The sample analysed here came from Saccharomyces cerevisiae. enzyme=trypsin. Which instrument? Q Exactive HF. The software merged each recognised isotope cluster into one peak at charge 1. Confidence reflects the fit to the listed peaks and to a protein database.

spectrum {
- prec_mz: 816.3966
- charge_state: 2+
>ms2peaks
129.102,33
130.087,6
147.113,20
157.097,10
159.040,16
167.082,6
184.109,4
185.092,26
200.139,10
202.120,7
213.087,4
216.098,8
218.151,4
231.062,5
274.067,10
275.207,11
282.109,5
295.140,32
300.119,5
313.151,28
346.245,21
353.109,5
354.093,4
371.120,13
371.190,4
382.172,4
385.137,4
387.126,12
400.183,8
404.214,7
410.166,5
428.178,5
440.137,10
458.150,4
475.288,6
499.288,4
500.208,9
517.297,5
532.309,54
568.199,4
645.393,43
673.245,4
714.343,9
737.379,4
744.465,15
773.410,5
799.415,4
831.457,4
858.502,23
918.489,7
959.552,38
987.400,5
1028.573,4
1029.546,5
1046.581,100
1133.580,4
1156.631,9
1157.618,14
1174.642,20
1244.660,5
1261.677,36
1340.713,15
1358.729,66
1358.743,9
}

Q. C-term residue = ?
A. Lysine, written K.

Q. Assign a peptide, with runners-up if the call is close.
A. (+43.01)-DDPSQSTNVLGEAKK
ID confidence: 0.90

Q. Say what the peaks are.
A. {"1046.581": "y10+", "1358.729": "y13+", "532.309": "y5+", "645.393": "y6+", "959.552": "y9+", "1261.677": "y12+", "129.102": "y1-H2O+", "295.140": "internal PSQ-H2O", "313.151": "internal PSQ", "185.092": "internal PS", "858.502": "y8+", "346.245": "y3+", "147.113": "y1+", "1174.642": "y11+", "159.040": "b1+", "1340.713": "y13-H2O+", "744.465": "y7+", "1157.618": "y11-NH3+", "371.120": "b3+", "275.207": "y2+", "157.097": "internal PS-CO", "200.139": "internal AK", "274.067": "b2+", "440.137": "b4-H2O+", "1156.631": "y11-H2O+", "216.098": "internal SQ", "400.183": "internal PSQS", "475.288": "y4+", "167.082": "internal PS-H2O", "130.087": "y1-NH3+", "987.400": "b9+", "353.109": "b3-H2O+", "300.119": "internal DPS", "282.109": "internal DPS-H2O", "428.178": "internal DPSQ", "737.379": "y14++", "458.150": "b4+", "568.199": "b5-H2O+", "213.087": "internal DP", "1028.573": "y10-H2O+", "371.190": "internal LGEA", "673.245": "b6+"}

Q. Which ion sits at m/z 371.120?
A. m/z 371.120 corresponds to b3+, i.e. the first 3 residues (DDP), charge 1+.

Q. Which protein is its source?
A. Immunoglobulin G-binding protein A (spa, P38507, Staphylococcus aureus), residues 131 to 145.